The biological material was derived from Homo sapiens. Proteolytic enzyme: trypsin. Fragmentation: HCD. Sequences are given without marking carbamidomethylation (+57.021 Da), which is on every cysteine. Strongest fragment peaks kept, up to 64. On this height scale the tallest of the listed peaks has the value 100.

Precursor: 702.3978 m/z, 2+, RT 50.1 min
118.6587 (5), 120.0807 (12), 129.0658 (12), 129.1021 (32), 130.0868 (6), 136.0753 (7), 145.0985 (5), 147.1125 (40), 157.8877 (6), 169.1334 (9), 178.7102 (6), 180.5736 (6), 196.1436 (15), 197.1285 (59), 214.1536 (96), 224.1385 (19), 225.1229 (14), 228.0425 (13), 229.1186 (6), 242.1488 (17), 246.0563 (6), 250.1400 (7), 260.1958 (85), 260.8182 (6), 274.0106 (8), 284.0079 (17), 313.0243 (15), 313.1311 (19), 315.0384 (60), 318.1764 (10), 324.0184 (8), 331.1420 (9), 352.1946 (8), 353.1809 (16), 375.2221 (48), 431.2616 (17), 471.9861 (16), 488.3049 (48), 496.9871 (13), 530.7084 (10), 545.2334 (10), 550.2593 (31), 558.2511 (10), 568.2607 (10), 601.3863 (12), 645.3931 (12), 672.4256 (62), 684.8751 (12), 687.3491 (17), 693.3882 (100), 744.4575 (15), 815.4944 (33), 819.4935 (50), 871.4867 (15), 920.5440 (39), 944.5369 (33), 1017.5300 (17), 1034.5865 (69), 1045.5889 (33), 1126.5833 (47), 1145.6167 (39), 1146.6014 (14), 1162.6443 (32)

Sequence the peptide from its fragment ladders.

The precursor ion at m/z 702.3978 carries charge 2+, so its neutral mass is 1402.781 Da.

y ladder (C-terminus first), start = water + proton (19.018):
y1 147.1125: +128.0947 = K
y2 260.1958: +113.0833 = L/I
y3 375.2221: +115.0263 = D
y4 488.3049: +113.0828 = L/I
y5 601.3863: +113.0814 = L/I
y6 672.4256: +71.0393 = A
y7 819.4935: +147.0679 = F
y8 920.5440: +101.0505 = T
y9 1034.5865: +114.0425 = N
y10 1162.6443: +128.0578 = Q
From the last y ion up to MH+: 241.14 = possibly L/I + Q

Together the steps give [241.14 Da]QNTFALLDLK, with each open stretch written as its mass. Mass does not tell L from I, so L stands for either.

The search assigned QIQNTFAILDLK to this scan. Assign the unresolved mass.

Gap 241.14 -> QI (241.143)
The whole peptide comes to 1402.782 Da, against 1402.781 measured.

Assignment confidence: confident
Peaks accounted for: 120.0807 = imm(F), 129.1021 = y1-H2O, 130.0868 = y1-NH3, 147.1125 = y1, 214.1536 = a2, 224.1385 = b2-H2O, 225.1229 = b2-NH3, 229.1186 = int(LD), 242.1488 = b2, 260.1958 = y2, 352.1946 = b3-H2O, 353.1809 = b3-NH3, 375.2221 = y3, 488.3049 = y4, 601.3863 = y5, 672.4256 = y6, 693.3882 = prec-H2O(2+), 819.4935 = y7, 920.5440 = y8, 1034.5865 = y9, 1126.5833 = b10-H2O, 1145.6167 = y10-NH3, 1162.6443 = y10